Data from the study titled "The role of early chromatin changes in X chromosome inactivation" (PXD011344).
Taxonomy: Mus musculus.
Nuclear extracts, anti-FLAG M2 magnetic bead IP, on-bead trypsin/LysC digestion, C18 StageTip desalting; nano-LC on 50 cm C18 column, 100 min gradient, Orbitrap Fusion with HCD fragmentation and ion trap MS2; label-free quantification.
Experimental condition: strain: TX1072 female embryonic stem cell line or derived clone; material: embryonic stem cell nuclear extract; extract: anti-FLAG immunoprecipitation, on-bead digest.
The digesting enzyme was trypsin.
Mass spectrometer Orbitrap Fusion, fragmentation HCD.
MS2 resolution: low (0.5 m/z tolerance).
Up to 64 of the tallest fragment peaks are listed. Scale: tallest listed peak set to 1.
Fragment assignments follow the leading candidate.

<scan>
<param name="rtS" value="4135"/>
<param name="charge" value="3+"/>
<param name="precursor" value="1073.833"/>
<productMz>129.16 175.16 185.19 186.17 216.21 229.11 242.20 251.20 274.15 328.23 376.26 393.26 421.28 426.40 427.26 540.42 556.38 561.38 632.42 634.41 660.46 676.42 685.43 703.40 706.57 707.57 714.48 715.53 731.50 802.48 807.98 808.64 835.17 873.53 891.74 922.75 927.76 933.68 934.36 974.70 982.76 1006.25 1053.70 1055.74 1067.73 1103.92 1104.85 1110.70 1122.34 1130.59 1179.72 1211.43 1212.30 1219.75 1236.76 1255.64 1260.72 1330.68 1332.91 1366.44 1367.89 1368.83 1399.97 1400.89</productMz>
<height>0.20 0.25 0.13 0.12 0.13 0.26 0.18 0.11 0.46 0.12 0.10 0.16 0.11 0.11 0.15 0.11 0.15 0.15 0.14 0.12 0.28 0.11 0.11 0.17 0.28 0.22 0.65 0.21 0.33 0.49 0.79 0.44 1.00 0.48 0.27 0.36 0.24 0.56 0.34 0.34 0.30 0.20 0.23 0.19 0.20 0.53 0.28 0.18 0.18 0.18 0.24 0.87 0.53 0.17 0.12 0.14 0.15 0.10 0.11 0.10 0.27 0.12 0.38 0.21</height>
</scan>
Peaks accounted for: 175.16 is y1, 714.48 is y6, 426.40 is y7(2+), 922.75 is y8, 1255.64 is y11, 835.17 is y15(2+), 891.74 is y16(2+), 1122.34 is y20(2+), 1179.72 is y21(2+), 1399.97 is y25(2+), 933.68 is y25(3+), 274.15 is b3, 421.28 is b4, 393.26 is a4, 982.76 is b18(2+) or y26(3+), 1067.73 is prec-18(3+), 715.53 is y6+i
Peptide matches:
* AAMFPETLDEGM[Oxidation]QIPSTQFDAAHPTNVQR picked at isotope +1	tentative, 45%
* AAMFPETLDEGM[Oxidation]QIPSTQ[Deamidated]FDAAHPTNVQR	speculative, 25%
* AAMFPETLDEGM[Oxidation]Q[Deamidated]IPSTQFDAAHPTNVQR	speculative, 15%
Species: Mus musculus
Measured neutral mass: 3218.477 Da (M+1 peak)